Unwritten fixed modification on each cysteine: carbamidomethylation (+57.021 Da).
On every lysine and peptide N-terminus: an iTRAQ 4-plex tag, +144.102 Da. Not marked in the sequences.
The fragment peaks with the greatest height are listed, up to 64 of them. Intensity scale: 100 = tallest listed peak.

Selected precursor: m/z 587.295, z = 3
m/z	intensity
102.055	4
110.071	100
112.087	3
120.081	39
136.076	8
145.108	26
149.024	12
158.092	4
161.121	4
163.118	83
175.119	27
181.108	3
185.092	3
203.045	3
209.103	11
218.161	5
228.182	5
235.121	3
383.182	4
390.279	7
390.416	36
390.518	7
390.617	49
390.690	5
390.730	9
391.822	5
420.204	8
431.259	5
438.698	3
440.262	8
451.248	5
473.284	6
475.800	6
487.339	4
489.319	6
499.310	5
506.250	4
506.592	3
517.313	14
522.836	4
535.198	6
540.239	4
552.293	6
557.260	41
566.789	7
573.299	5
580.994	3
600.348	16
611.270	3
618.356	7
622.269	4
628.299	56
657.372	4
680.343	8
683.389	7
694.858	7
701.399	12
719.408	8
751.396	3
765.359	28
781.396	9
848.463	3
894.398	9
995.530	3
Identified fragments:
* 102.06 = immonium E
* 110.07 = immonium H
* 112.09 = immonium R-17
* 120.08 = immonium F
* 158.09 = y1-17
* 175.12 = y1
* 181.11 = internal HA-28
* 209.10 = internal HA
* 218.16 = a1
* 383.18 = y6^2+
* 420.20 = y3
* 438.70 = y7-18^2+
* 489.32 = a4
* 517.31 = b4
* 540.24 = y4-17
* 557.26 = y4
* 566.79 = b9^2+
* 600.35 = b5-18
* 611.27 = y5-17
* 618.36 = b5
* 628.30 = y5
* 701.40 = b6-18
* 719.41 = b6
* 765.36 = y6
* 848.46 = b7-18
* 894.40 = y7
* 995.53 = b8
Matches:
1. TGTITTFEHAHNMR (0.99)
Mods: only the fixed ones
Theoretical neutral mass: 1758.8593 Da
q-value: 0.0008
Source protein: Elongation factor 2 (EEF2, P13639)
Position in protein: 482-495
Organism: Homo sapiens

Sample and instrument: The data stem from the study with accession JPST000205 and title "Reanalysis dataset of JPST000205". The sample was sourced from Homo sapiens. iTRAQ 4-plex labelled peptides from HCT116 clones, SCX fractionation, reversed-phase LC-MS/MS on LTQ Orbitrap Velos with HCD (and CID) fragmentation. Experimental condition: strain: HCT116; material: cells; health: colorectal cancer; itraq mix: metastatic clone (116, 117) vs non-metastatic parent clone (114, 115). Digested with trypsin. The peptides were measured on LTQ Orbitrap Velos.